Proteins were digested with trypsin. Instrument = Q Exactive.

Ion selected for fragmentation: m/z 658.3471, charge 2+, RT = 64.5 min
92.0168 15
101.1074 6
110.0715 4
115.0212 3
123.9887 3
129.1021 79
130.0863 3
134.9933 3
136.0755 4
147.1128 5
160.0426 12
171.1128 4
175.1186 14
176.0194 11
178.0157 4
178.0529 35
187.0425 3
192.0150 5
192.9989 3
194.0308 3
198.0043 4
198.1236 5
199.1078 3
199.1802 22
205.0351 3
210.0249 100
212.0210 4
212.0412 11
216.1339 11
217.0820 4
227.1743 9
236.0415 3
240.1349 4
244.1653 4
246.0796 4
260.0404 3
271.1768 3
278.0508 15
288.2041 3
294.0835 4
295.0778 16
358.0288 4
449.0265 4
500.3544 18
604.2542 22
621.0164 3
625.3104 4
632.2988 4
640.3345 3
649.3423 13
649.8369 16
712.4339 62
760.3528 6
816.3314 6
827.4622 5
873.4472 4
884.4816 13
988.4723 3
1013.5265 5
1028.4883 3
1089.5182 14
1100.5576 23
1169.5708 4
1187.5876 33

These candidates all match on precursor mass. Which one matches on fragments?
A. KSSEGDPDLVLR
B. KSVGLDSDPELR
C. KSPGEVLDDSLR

A, sequence KSSEGDPDLVLR.

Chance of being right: 99%
Marked peaks: a1 (101.1074), y1 (175.1186), b2-H2O (198.1236), b2-NH3 (199.1078), b2 (216.1339), y2-NH3 (271.1768), y2 (288.2041), y4 (500.3544), b6 (604.2542), precursor-H2O^2 (649.3423), precursor-NH3^2 (649.8369), y6 (712.4339), b8 (816.3314), y7 (827.4622), y8 (884.4816), y9 (1013.5265), b10 (1028.4883), y10 (1100.5576), y11-H2O (1169.5708), y11 (1187.5876)